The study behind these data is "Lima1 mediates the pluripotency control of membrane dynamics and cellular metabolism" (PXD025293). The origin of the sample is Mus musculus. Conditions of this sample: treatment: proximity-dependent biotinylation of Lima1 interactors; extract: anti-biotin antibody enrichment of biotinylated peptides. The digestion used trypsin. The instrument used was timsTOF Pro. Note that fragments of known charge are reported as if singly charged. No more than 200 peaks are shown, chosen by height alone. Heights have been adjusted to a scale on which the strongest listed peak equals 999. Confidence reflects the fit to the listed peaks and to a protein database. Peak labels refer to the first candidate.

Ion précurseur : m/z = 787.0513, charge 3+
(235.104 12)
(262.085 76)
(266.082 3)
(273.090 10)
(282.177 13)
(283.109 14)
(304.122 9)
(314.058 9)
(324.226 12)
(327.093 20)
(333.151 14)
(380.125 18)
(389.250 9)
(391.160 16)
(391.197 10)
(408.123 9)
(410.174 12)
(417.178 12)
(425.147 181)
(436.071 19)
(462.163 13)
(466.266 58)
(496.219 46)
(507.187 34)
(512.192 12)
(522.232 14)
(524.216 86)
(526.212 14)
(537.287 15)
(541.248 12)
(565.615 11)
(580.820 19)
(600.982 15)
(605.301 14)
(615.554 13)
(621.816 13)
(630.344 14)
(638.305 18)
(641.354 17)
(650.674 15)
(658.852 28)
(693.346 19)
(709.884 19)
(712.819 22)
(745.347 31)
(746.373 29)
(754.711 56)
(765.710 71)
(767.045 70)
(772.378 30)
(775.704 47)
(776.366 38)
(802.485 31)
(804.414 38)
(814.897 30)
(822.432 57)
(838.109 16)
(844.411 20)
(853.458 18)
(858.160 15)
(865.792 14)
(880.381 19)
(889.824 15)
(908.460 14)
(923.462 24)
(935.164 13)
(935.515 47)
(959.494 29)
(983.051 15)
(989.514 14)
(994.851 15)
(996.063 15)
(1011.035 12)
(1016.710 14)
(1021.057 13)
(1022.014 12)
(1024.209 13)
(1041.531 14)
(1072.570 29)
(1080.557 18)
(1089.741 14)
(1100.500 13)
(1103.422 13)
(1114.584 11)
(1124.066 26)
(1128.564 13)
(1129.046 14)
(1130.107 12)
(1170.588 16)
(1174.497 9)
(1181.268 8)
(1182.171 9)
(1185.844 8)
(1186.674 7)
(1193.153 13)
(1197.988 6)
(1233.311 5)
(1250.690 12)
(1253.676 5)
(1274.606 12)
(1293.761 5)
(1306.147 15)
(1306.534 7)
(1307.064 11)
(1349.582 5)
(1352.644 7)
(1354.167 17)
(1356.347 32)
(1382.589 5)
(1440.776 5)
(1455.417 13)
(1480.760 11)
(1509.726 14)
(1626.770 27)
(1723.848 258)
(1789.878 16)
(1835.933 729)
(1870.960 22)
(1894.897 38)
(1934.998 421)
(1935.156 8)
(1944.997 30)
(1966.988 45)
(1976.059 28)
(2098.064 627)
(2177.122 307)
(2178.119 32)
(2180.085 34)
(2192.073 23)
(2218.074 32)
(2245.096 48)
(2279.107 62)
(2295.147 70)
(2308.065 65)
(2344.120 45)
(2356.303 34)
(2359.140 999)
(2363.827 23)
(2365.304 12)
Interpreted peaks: 466.266 y4; 822.432 y7; 935.515 y8; 1072.570 y9; 658.852 y11 2+; 804.414 y13 2+; 1835.933 y15; 1934.998 y16; 2098.064 y17; 2245.096 y18; 262.085 b2; 425.147 b3; 524.216 b4; 880.381 b7; 1174.497 b9; 712.819 b11 2+; 959.494 y16-NH3 2+; 408.123 b3-NH3; 507.187 b4-NH3; 496.219 a4; 2359.140 precursor; 391.160 internal-QDF; 410.174 internal-M(+15.99)YV
Best match: NM(+15.99)YVIDQYMLHLIQDFATK
Conf.: 99%
Could also be: none close
Modified residues: oxidation on M2
Precursor mass error: -2.9 ppm
Explained intensity: 57%
Cleavages seen: 12 of 18
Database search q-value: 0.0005
Taxon: Mus musculus
Measured neutral mass: 2358.132 Da
Order taken from the database: I5-D6, I13-D15, F16-K19